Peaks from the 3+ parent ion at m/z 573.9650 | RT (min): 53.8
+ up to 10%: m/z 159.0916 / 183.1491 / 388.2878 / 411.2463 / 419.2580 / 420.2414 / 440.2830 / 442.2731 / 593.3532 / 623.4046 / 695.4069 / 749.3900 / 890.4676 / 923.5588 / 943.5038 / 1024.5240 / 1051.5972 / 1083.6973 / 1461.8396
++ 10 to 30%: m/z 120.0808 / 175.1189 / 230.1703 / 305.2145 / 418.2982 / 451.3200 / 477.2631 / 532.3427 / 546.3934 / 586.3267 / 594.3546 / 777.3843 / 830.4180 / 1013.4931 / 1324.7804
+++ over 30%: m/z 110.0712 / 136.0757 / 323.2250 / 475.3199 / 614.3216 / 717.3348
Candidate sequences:
1. [TMTpro]-N[Deamidated]GHYIIPQMADR (prob. 0.98)
Calculated monoisotopic mass: 1718.8735 Da; Precursor mass error: -0.2 ppm; Explained intensity: 58%; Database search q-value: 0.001; Protein: ARF GTPase-activating protein GIT1 (Git1, Q9Z272); Location: 243-254; Taxon: Rattus norvegicus; Residues the ladder does not order: P7-D11
Ion assignments: immonium H = 110.0712; b3 = 614.3216; y6 = 717.3348; immonium Y = 136.0757; b4 = 777.3843; y1 = 175.1189; cleaved tag = 305.2145; a3 = 586.3267; b2 = 477.2631; y7 = 830.4180; a4 = 749.3900; y8 = 943.5038; b1 = 420.2414; b5 = 890.4676

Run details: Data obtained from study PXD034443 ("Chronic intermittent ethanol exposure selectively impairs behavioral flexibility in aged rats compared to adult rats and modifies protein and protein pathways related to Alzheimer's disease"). This one is from Rattus norvegicus. The sample: material: hippocampus; time: young adult (8 weeks old at start); tmt mix: ethanol gavage and water gavage rats; fraction: 21. Peptides were generated by digestion with trypsin. Instrument used: Q Exactive HF.